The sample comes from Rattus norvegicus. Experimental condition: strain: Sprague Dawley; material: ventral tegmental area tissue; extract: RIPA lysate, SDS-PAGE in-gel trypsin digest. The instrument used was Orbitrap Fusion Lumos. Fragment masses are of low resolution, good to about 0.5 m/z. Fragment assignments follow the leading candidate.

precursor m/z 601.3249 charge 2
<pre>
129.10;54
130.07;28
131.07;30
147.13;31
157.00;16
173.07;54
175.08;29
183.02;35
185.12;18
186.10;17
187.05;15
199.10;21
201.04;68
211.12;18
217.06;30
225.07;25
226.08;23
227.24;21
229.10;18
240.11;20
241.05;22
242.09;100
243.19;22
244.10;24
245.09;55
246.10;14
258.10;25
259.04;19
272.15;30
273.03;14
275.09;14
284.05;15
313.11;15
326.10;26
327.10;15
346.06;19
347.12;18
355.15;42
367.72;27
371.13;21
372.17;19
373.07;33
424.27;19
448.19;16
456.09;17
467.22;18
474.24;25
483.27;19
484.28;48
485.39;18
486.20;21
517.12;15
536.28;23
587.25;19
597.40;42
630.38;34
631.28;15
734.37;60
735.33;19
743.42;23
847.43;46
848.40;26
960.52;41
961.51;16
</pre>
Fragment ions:
- 129.10: y1-H2O+
- 147.13: y1+
- 242.09: b2+
- 245.09: y5-H3PO4++
- 355.15: b3+
- 367.72: y6++
- 371.13: y3+
- 424.27: y7++
- 474.24: y4+
- 587.25: y5+
- 597.40: b5-H2O+
- 734.37: y6+
- 735.33: y6+ iso1
- 847.43: y7+
- 848.40: y7+ iso1
- 960.52: y8+
- 961.51: y8+ iso1
Candidate: KLLLFICGS(+79.97)K
Probability: 99%
Not ruled out: nothing close
Modifications: phosphorylation on S9; Elemental formula: C53H93N12O15PS; Intensity explained: 37%; Bonds covered: 7 of 9; Organism: Rattus norvegicus; Residues the ladder does not order: K1-L2, G8-S9